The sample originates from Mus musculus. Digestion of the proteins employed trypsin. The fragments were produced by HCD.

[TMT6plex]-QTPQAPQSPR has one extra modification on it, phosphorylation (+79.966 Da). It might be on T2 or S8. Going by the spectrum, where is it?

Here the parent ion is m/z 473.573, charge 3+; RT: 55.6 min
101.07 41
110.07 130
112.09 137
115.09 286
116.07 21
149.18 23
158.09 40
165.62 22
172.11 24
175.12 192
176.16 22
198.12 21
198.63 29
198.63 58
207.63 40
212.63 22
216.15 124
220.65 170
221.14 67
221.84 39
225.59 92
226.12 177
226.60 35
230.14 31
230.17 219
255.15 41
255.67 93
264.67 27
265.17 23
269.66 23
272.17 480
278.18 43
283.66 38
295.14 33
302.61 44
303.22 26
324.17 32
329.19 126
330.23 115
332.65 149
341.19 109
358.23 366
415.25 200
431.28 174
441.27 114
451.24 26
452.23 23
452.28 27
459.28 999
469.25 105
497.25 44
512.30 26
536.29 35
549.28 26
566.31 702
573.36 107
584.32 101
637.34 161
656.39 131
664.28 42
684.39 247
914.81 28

Modification at S8 explains y5++ at 332.65, b2 at 459.28 and b4 at 684.39; modification at T2 does not. Answer: S8 ([TMT6plex]-QTPQAPQS[Phospho]PR).

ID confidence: high, 99%
Fragment ions:
459.28 → b2
566.31 → y5-H3PO4
272.17 → y2
358.23 → b1
684.39 → b4
230.17 → tag ion
175.12 → y1
226.12 → int(PQ)
431.28 → a2
637.34 → y6-H3PO4
332.65 → y5++
112.09 → immonium R-NH3
656.39 → a4
330.23 → a1
441.27 → b2-H2O
341.19 → y3-H3PO4
469.25 → y4-H3PO4
664.28 → y5
101.07 → immonium Q
255.15 → y2-NH3
158.09 → y1-NH3
283.66 → y5-H3PO4++
198.12 → int(PQ-CO)